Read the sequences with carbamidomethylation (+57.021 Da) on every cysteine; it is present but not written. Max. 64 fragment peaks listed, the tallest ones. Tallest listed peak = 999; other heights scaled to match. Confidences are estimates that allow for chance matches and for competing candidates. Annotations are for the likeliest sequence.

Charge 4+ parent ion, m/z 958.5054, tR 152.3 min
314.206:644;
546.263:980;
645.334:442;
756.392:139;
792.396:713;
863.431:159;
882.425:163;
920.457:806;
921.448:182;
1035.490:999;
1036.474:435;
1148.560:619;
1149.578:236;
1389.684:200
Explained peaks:
y5	546.263
y6	645.334
y7	792.396
y8	863.431
y9	920.457
y10	1035.490
y11	1148.560
b3	314.206
ID: SILLSMGQTVDIIDTNIKEGDVVQIIDGAFVGQEGR
Chance of being right: 60%
Observed mass: 3829.992 Da

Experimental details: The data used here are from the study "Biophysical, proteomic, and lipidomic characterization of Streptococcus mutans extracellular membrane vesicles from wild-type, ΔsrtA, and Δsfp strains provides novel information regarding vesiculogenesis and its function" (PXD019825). Taxon: Streptococcus mutans serotype C. Sample details: material: cytoplasmic membrane; medium: Terleckyj defined medium; genotype: srtA deletion. Digestion was done with trypsin. What were the spectra measured on? Q Exactive HF.